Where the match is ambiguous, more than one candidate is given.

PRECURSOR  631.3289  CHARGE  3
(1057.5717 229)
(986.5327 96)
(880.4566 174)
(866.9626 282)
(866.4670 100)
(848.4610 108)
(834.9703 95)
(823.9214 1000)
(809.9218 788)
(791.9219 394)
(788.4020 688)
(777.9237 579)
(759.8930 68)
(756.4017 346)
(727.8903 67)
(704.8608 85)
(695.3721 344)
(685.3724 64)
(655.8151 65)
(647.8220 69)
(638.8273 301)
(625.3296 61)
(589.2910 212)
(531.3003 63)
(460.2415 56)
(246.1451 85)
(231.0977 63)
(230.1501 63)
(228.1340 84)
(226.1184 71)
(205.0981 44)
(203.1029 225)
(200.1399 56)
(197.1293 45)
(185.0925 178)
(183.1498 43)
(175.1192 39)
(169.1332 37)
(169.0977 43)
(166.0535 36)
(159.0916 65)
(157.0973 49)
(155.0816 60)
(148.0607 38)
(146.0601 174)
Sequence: VGTRRYM(ox)APEVLEGAIN
Reliability: 0.99
Error: +1.4 ppm
Observed mass: 1890.965 Da
Residues whose order the peaks leave open: V1-G2, T3-E10, I16-N17
Labelled peaks:
* 157.10 = b2
* 228.13 = y2-H2O
* 230.15 = a3
* 246.15 = y2
* 589.29 = b10++
* 625.33 = prec-H2O+++
* 638.83 = b11++
* 695.37 = b12++
* 759.89 = b13++
* 788.40 = b14++
* 823.92 = b15++

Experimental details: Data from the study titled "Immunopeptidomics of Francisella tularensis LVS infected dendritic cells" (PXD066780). Data were acquired on peptides that had not been treated with a protease. Instrument of acquisition: Q Exactive.